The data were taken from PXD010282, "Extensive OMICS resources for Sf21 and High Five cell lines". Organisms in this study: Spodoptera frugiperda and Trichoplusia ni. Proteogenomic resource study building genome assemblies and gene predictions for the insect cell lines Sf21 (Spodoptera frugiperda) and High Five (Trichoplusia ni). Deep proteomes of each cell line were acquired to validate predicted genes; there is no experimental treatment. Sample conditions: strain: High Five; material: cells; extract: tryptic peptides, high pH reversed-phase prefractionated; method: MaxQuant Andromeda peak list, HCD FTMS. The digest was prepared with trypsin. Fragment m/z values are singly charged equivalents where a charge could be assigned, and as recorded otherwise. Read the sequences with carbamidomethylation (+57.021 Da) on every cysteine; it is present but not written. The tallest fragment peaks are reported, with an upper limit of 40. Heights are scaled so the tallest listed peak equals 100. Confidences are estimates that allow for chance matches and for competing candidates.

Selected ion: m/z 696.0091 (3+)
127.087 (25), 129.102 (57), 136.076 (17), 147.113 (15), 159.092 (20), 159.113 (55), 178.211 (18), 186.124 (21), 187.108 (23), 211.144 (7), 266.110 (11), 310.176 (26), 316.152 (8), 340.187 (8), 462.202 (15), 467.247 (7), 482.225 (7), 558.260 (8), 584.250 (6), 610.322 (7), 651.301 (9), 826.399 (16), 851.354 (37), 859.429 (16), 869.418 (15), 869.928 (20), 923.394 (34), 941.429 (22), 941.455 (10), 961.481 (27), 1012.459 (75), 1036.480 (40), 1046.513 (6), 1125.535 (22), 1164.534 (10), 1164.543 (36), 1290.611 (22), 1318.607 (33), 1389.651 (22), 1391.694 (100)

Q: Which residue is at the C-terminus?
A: Lysine, written K.

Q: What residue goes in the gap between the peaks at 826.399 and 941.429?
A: Gap 115.030: aspartate (D), residue mass 115.027.

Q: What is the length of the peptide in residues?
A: Peptide length = 18 residues.

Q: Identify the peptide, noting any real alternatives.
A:
* YGKPLESWIADDTKGDYK | 99%

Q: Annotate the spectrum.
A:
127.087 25 none
129.102 57 y1-H2O
136.076 17 imm(Y)
147.113 15 y1
159.092 20 imm(W)
159.113 55 none
178.211 18 none
186.124 21 none
187.108 23 none
211.144 7 none
266.110 11 none
310.176 26 y2
316.152 8 none
340.187 8 internal PLE
462.202 15 y8-H2O²⁺
467.247 7 none
482.225 7 y4
558.260 8 none
584.250 6 none
610.322 7 y5
651.301 9 none
826.399 16 y7
851.354 37 none
859.429 16 none
869.418 15 y15²⁺
869.928 20 y15²⁺+i
923.394 34 y8-H2O
941.429 22 y8
941.455 10 none
961.481 27 b8
1012.459 75 y9
1036.480 40 none
1046.513 6 none
1125.535 22 y10
1164.534 10 none
1164.543 36 none
1290.611 22 none
1318.607 33 none
1389.651 22 none
1391.694 100 none

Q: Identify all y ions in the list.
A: y1, y2, y4, y5, y7, y8, y9, y10 and y15.

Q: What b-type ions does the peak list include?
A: b8.

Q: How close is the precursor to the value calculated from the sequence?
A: Taking 696.0091 as the calculated m/z, the error equals 0.0 ppm.